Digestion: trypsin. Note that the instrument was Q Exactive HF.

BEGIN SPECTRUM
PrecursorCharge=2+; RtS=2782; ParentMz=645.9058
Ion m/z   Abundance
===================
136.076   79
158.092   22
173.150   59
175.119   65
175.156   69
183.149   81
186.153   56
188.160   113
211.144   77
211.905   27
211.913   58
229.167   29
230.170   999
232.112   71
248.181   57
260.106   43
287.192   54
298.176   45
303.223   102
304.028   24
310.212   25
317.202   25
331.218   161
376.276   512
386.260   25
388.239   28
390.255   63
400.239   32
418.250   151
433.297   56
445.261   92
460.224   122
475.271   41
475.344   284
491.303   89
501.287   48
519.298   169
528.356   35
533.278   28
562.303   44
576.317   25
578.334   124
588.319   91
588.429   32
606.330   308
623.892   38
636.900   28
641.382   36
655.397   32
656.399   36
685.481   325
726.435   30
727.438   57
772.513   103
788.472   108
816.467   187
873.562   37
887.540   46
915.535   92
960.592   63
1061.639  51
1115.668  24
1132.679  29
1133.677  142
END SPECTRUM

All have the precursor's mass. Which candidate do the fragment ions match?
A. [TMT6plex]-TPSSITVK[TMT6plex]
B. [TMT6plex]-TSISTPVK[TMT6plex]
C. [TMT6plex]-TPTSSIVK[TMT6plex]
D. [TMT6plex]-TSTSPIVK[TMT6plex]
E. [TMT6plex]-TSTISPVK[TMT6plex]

D, that is, [TMT6plex]-TSTSPIVK[TMT6plex].

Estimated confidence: 0.99
Fragment ions:
int PI-CO: 183.149
int PI: 211.144
whole tag: 230.170
int SPI: 298.176
a1: 303.223
int PIV: 310.212
b1: 331.218
y1: 376.276
a2: 390.255
b2-H2O: 400.239
b2: 418.250
y2: 475.344
a3: 491.303
b3-H2O: 501.287
b3: 519.298
a4: 578.334
b4-H2O: 588.319
y3: 588.429
b4: 606.330
parent-H2O^2+: 636.900
y4: 685.481
y5: 772.513
a6: 788.472
b6: 816.467
y6: 873.562
a7: 887.540
b7: 915.535
y7: 960.592